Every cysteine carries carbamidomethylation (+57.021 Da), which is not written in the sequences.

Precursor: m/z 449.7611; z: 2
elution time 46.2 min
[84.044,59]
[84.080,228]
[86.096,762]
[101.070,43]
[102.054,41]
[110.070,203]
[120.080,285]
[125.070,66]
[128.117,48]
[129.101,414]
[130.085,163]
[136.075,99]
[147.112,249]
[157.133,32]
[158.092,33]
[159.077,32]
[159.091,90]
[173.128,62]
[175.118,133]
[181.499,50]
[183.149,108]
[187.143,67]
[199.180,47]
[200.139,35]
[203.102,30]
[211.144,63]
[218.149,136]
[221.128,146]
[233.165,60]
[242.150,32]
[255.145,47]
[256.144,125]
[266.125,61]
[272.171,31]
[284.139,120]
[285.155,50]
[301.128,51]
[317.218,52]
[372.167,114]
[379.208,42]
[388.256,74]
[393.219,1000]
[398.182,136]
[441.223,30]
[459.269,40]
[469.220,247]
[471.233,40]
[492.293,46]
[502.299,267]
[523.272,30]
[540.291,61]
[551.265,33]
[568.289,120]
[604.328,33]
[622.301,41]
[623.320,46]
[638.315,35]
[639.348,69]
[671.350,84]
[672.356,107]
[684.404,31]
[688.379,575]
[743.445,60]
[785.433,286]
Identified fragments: y1 147.112 | y2 218.149 | y3 317.218 | y4 388.256 | y5 502.299 | y6 688.379 | y7 785.433 | y7²⁺ 393.219 | b2 211.144 | y1-H2O 129.101 | y1-NH3 130.085 | y2-H2O 200.139 | y6-NH3 671.350 | b3-H2O 379.208 | a2 183.149 | internal AVA 242.150 | internal PW-CO 256.144 | internal PW 284.139 | internal NAV 285.155 | internal WN 301.128 | internal WNA 372.167 | internal PWN 398.182 | internal PWNA 469.220 | internal WNAV 471.233 | internal PWNAV 568.289 | immonium K-NH3 84.080 | immonium L/I 86.096 | immonium W 159.091
Possible sequences:
  LPWNAVAK | 0.99
Modifications: none | Theoretical neutral mass: 897.5072 Da | Mass error: +0.5 ppm | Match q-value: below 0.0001 | Species: Toxoplasma gondii | Stretches of unproven order: none

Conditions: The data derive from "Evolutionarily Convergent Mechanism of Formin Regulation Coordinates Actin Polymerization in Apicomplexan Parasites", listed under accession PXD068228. Source organism: Toxoplasma gondii ME49. Sample conditions: strain: ME49; extract: in-gel tryptic digest. Digestion was done with trypsin. Measurements were performed with Orbitrap Eclipse as the instrument.